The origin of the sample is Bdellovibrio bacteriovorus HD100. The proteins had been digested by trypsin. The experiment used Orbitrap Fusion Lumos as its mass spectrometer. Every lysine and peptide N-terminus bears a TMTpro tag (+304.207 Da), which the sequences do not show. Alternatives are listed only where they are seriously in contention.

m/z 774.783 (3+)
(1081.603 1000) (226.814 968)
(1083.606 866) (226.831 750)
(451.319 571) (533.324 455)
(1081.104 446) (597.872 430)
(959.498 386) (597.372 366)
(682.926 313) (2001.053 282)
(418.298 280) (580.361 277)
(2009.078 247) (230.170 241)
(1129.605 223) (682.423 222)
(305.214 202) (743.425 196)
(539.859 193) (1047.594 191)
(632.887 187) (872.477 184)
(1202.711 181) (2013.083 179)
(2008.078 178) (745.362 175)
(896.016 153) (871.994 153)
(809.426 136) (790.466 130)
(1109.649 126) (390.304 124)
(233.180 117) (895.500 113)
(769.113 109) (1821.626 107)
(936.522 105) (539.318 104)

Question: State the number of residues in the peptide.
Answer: Residues: 12.

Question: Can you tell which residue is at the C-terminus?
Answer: That is lysine (K).

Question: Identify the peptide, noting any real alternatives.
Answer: IDLKDAVSEYEK
Certainty: very strong

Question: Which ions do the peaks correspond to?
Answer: [(451.319, "y1"), (533.324, "b2"), (597.872, "b5^2 iso1"), (959.498, "y5"), (597.372, "b5^2"), (682.926, "b7^2 iso1"), (418.298, "b1"), (580.361, "y2"), (1129.605, "y7"), (682.423, "b7^2"), (305.214, "whole tag"), (743.425, "y3"), (539.859, "b4^2"), (632.887, "b6^2"), (871.994, "b10^2"), (790.466, "b9^2"), (390.304, "a1"), (769.113, "p-17^3"), (936.522, "b11^2")]